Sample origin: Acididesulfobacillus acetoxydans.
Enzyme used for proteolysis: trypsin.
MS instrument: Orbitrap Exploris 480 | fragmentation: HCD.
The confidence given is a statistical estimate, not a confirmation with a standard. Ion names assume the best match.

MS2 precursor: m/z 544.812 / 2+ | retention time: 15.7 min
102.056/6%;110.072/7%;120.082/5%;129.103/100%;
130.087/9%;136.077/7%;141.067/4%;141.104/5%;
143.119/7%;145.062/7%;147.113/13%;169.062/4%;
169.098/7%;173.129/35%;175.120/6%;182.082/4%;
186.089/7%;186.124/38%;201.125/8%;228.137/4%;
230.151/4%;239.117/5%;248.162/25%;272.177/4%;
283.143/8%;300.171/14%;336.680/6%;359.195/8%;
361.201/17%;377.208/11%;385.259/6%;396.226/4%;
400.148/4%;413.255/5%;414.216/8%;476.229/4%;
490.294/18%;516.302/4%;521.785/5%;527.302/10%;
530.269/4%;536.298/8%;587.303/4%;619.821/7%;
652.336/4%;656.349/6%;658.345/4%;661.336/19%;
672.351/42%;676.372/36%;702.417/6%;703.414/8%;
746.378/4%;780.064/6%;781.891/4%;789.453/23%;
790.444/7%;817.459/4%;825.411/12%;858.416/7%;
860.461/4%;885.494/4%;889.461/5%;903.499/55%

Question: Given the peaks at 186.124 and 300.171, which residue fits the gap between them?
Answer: The gap amounts to 114.047; the matching residue is asparagine (N) at residue mass 114.043.

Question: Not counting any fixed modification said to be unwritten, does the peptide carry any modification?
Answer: No, none.

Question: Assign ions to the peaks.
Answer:
102.056 immonium E
129.103 y1-H2O
130.087 y1-NH3
147.113 y1
169.098 b2-NH3
186.124 b2
228.137 internal NI
230.151 y2-H2O
248.162 y2
272.177 a3
283.143 b3-NH3
300.171 b3
359.195 y3-H2O
377.208 y3
385.259 a4
396.226 b4-NH3
413.255 b4
414.216 internal NIW
490.294 y4
516.302 y8(2+)
527.302 internal NIWL
530.269 internal WLET
536.298 precursor-NH3(2+)
658.345 y5-H2O
676.372 y5
789.453 y6
885.494 y7-H2O
903.499 y7

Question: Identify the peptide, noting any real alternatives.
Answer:
* GKNIWLETK (confidence 99%)

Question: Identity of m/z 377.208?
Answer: At m/z 377.208 the ion is y3, which denotes the last 3 residues (ETK), charge 1+.

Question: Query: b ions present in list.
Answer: b2, b3 and b4.

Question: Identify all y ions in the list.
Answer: y1, y2, y3, y4, y5, y6, y7 and y8.

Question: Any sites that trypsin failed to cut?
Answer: 1; cleavage was missed after K2.